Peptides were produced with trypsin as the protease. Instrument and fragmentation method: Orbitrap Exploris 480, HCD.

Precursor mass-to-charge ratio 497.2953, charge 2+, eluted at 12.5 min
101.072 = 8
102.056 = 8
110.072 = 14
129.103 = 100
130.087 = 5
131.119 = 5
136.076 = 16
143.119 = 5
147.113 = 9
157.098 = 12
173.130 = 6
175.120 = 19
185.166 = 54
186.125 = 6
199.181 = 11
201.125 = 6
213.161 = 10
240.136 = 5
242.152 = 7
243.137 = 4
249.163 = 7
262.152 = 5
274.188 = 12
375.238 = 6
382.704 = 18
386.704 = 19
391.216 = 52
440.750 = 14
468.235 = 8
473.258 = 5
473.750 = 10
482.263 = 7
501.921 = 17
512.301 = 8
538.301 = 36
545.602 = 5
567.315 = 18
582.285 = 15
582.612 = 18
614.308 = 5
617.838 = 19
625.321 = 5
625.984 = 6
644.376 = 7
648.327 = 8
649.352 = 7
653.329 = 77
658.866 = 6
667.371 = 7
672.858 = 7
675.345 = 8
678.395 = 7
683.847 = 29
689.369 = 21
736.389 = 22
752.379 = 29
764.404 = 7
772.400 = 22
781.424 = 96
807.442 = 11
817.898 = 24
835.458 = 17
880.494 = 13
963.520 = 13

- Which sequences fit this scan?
  LVKDYLSR 99%

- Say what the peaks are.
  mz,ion
175.12,y1
262.15,y2
375.24,y3
538.30,y4
653.33,y5
781.42,y6
391.22,y6(2+)
880.49,y7
440.75,y7(2+)
213.16,b2
764.40,y6-NH3
382.70,y6-NH3(2+)
185.17,a2
136.08,Imm-Y
Likely interfering peptide: GVVTGIQVSHSHIR, 3+, precursor 497.28. Ions: b2 157.10, y4 512.30, y5 649.35, y6 736.39, y7 835.46, y8 963.52